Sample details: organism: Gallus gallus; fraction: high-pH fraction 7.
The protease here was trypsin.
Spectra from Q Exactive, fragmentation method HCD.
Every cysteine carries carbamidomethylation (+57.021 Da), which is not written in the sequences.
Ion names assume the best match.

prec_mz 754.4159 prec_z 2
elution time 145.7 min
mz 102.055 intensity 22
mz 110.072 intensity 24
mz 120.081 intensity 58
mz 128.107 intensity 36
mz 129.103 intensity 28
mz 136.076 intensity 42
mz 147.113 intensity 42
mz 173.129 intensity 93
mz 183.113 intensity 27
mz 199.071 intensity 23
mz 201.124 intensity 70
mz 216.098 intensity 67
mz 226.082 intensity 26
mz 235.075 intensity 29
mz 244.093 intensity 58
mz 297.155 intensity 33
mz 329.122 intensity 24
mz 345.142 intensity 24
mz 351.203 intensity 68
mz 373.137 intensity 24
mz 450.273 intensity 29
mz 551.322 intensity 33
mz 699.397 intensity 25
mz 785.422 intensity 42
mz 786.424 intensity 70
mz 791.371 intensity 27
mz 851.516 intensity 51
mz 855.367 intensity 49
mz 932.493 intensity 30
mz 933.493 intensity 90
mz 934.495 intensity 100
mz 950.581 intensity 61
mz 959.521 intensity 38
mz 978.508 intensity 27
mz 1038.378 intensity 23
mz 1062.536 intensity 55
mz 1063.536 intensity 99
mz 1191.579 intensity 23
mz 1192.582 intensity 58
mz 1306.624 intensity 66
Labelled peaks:
851.516,y7
950.581,y8
102.055,imm. E
110.072,imm. H
Call: GGSEQVVALLHEIR
Reliability: tentative
Lower-ranked matches: none found
Measured neutral mass: 1506.817 Da
Likely also present: VTNEEFSFTVGFK (2+, m/z 752.87): y1 147.113, b2 201.124, y3 351.203, y4 450.273, y5 551.322, y7 785.422, y8 932.493